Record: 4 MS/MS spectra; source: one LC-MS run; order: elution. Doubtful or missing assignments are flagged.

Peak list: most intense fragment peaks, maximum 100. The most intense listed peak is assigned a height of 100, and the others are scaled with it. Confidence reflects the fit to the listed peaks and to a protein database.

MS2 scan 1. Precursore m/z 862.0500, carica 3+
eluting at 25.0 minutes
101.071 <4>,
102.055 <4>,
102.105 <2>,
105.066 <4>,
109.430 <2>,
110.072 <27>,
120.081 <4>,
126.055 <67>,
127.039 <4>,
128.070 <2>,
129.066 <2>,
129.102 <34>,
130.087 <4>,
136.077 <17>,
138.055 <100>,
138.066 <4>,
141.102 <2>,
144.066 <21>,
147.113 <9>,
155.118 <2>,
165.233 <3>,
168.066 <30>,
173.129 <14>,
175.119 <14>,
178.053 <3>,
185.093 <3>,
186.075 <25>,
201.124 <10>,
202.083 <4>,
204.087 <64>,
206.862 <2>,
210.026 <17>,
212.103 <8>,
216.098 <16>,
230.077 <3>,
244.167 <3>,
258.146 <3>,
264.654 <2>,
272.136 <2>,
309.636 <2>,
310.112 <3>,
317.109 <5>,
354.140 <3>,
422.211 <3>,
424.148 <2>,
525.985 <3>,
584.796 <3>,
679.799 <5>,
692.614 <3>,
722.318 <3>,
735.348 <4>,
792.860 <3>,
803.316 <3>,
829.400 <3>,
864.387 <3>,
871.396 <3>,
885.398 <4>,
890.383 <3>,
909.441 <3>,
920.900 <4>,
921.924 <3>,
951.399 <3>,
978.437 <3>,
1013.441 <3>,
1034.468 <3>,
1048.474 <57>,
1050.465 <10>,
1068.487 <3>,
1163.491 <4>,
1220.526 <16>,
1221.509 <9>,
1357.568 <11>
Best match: ISNDEANANANLHGDPSENYRGPQ[+0.9840] (moderate); else ISNDEANANANLHGDPSEN[+0.9840]YRGPQ (very low)
Positional isomers that this scan does not fully resolve.
Ion assignments (first sequence): 102.055 Imm-E; 110.072 Imm-H; 136.077 Imm-Y; 173.129 a(2); 201.124 b(2); 317.109 internal-SND; 735.348 y(6); 792.860 y(14)^2+; 864.387 y(7); 885.398 y(16)^2+; 920.900 y(17)^2+; 951.399 y(8); 1013.441 y(19)^2+; 1048.474 y(9); 1163.491 y(10); 1220.526 y(11); 1357.568 y(12)

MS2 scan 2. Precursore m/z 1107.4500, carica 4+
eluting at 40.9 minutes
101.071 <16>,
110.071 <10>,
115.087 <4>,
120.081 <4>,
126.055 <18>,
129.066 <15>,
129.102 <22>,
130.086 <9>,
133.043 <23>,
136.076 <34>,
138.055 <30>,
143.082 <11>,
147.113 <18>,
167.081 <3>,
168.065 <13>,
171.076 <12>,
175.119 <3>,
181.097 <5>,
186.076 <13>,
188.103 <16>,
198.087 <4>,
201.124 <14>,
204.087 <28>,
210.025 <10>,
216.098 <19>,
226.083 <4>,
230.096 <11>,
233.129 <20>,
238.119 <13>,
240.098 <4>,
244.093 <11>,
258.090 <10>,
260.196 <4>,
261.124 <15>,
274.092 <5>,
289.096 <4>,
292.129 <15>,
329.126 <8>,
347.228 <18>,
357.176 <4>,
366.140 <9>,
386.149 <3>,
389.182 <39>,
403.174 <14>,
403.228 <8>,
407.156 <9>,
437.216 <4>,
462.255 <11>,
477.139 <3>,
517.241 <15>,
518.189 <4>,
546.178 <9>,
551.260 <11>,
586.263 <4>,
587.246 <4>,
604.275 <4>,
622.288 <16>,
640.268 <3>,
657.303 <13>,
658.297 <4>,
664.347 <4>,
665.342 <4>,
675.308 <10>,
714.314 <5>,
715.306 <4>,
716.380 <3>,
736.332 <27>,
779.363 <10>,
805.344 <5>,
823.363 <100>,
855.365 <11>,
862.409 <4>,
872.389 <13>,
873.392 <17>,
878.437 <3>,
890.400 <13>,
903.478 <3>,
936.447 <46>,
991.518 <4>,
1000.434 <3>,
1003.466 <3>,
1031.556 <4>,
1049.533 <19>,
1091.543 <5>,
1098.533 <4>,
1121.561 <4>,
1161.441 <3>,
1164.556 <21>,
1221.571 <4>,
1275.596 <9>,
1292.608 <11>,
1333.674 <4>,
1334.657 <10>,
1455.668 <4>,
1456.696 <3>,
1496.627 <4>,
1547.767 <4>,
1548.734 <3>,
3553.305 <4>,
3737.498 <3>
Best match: TPYQQGTPC[+57.0215]AGC[+57.0215]PDDC[+57.0215]DKGLC[+57.0215]TNSC[+57.0215]QYQDLLSNC[+57.0215]DSLK (high)
PTMs: carbamidomethylation on C9, carbamidomethylation on C12, carbamidomethylation on C16, carbamidomethylation on C21, carbamidomethylation on C25 and carbamidomethylation on C34
Elemental formula: C177H276N52O69S6
Order taken from the database: T1-G6, T7-S24, C25-Q26
Ion assignments: 101.071 Imm-Q; 129.102 y(1)-18; 130.086 y(1)-17; 133.043 Imm-C(cam); 136.076 Imm-Y; 147.113 y(1); 181.097 b(2)-18; 260.196 y(2); 289.096 internal-C[+57.0215]AG; 329.126 internal-PC[+57.0215]A; 347.228 y(3); 357.176 internal-QDL; 386.149 internal-PC[+57.0215]AG; 389.182 internal-PYQ; 403.174 y(7)-18^2+; 407.156 internal-YQD; 462.255 y(4); 477.139 internal-SNC[+57.0215]D; 517.241 internal-PYQQ; 546.178 internal-PC[+57.0215]AGC[+57.0215]; 604.275 y(5)-18; 622.288 y(5); 657.303 b(6)-18; 675.308 b(6); 736.332 y(6); 805.344 y(7)-18; 823.363 y(7); 872.389 y(14)^2+; 936.447 y(8); 1049.533 y(9); 1164.556 y(10); 1275.596 y(11)-17; 1292.608 y(11); 1455.668 y(12); 1496.627 y(25)-17^2+

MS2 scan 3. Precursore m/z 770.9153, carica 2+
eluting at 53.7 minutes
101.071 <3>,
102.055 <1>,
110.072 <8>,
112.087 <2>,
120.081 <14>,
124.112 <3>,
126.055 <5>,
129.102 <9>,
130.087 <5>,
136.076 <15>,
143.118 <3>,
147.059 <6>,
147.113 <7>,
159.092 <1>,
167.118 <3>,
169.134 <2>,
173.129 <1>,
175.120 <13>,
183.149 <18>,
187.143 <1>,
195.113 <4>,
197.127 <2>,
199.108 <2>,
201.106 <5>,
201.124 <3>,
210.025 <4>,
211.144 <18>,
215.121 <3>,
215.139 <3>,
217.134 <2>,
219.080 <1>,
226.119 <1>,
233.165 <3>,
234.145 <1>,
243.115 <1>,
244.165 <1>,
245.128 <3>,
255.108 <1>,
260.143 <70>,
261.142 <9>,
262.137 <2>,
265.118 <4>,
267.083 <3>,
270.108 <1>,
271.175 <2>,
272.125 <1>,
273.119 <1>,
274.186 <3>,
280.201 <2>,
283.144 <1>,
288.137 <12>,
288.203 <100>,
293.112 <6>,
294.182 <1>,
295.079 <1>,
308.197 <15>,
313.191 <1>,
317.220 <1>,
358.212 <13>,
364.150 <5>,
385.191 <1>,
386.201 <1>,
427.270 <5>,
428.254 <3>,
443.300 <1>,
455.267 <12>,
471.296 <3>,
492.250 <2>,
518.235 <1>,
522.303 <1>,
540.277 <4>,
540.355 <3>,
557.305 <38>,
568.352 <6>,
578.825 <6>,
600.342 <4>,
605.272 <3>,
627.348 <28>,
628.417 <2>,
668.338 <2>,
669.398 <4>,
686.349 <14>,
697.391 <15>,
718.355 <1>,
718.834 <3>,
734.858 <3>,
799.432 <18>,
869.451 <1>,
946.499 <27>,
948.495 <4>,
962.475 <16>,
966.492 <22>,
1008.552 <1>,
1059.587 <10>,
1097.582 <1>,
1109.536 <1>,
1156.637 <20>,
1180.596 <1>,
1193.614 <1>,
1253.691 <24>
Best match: [+43.0058]-MLPPLFLEPGDLR (very high)
PTMs: carbamylation on the N-terminus
Elemental formula: C71H113N17O19S
Order taken from the database: M1-L2, P9-D11
Ion assignments: 102.055 Imm-E; 112.087 Imm-R-17; 120.081 Imm-F; 147.059 a(1); 167.118 internal-PP-28; 175.120 y(1); 183.149 internal-LP-28; 195.113 internal-PP; 211.144 internal-LP; 260.143 a(2); 270.108 internal-PGD; 271.175 y(2)-17; 288.137 b(2); 288.203 y(2); 308.197 internal-LPP; 358.212 internal-PLF; 385.191 b(3); 386.201 y(3)-17; 455.267 internal-PPLF; 471.296 internal-PLFL; 540.277 y(5)-17; 557.305 y(5); 568.352 internal-PPLFL; 578.825 y(10)^2+; 600.342 internal-PLFLE; 627.348 y(11)^2+; 668.338 y(6)-18; 686.349 y(6); 697.391 internal-PPLFLE; 799.432 y(7); 946.499 y(8); 1059.587 y(9); 1156.637 y(10); 1253.691 y(11)

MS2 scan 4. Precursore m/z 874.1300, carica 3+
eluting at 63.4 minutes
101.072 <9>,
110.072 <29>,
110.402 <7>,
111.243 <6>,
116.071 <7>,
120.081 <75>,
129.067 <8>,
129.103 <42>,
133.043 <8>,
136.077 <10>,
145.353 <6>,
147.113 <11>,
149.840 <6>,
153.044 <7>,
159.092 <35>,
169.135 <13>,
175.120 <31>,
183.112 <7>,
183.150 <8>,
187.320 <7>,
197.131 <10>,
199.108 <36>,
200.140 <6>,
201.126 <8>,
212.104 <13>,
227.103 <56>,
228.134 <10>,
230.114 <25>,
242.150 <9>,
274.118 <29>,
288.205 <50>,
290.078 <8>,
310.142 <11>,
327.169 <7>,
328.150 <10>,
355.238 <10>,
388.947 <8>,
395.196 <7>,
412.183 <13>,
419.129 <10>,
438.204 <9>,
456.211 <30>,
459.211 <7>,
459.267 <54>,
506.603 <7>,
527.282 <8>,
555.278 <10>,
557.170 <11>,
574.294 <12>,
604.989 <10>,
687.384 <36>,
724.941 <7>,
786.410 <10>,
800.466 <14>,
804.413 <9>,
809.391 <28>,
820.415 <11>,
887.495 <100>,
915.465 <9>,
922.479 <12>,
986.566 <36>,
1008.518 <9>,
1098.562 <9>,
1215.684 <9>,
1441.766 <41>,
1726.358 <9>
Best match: TATFAQALQFVPETQVSLLDNGLR via the M+1 peak (moderate); else TATFAQALQ[+0.9840]FVPETQVSLLDNGLR (very low)
The extra dalton could be deamidation or an isotope peak.
Ion assignments (first sequence): 101.072 Imm-Q; 120.081 Imm-F; 169.135 internal-VP-28; 175.120 y(1); 183.112 internal-SL-18; 197.131 internal-VP; 199.108 internal-PE-28; 200.140 internal-QV-28; 201.126 internal-SL; 212.104 internal-TQ-18; 227.103 internal-PE; 228.134 internal-QV; 230.114 internal-TQ; 242.150 internal-LQ; 288.205 y(2); 310.142 internal-PET-18; 328.150 internal-PET; 456.211 internal-PETQ; 459.267 y(4); 555.278 internal-PETQV; 574.294 y(5); 687.384 y(6); 786.410 b(8)-18; 800.466 y(7); 887.495 y(8); 915.465 b(9)-17; 986.566 y(9); 1215.684 y(11); 1441.766 y(13)

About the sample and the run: Sample: Homo sapiens. The sample: material: ejaculated spermatozoa. MS2 fragmentation method: HCD.